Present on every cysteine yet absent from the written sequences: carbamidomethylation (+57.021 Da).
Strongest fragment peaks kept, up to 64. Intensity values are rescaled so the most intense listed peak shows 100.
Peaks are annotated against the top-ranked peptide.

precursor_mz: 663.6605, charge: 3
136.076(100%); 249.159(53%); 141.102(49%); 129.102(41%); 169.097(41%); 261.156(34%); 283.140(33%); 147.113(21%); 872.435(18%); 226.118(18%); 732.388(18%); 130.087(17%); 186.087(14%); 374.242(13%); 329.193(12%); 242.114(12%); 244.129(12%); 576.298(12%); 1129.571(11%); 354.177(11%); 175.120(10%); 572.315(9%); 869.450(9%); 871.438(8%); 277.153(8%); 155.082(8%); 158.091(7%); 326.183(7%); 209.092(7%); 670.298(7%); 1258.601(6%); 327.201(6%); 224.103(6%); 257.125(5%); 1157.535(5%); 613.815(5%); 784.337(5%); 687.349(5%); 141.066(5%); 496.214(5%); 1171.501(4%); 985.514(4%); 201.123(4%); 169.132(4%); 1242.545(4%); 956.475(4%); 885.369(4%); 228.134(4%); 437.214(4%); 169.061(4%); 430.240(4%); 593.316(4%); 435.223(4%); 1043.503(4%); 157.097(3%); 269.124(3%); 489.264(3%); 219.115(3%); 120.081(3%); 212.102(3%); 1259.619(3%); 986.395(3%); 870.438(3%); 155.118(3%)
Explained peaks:
  147.113 y1
  261.156 y2
  374.242 y3
  489.264 y4
  576.298 y5
  732.388 y7
  869.450 y8
  435.223 y8++
  956.475 y9
  1043.503 y10
  1157.535 y11
  1258.601 y12
  277.153 b2
  129.102 y1-H2O
  130.087 y1-NH3
  244.129 y2-NH3
  249.159 a2
  141.102 int(PA-CO)
  157.097 int(GV)
  158.091 int(AN-CO)
  169.097 int(PA)
  186.087 int(AN)
  228.134 int(IN)
  257.125 int(ANA)
  283.140 int(PAN)
  354.177 int(PANA)
  136.076 imm(Y)
Candidate: LYPANATTNSSHGVSDINK
Probability correct: 0.99
Modified residues: none; Elemental formula: C84H133N25O31; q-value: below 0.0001; From protein: Dihydroorotase (pyrC, B4EYX5); Species: Proteus mirabilis; Measured neutral mass: 1987.960 Da; Order not shown by the fragments: L1-Y2, P3-T7, G13-V14

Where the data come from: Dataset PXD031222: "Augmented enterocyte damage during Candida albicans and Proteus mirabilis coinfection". The study's record names Candida albicans and Proteus mirabilis HI4320. Conditions of this sample: strain: HI4320; medium: KBM cell culture medium; treatment: none (unconditioned medium); time: 5 h. Cleavage enzyme: trypsin. Instrument of acquisition: Q Exactive HF.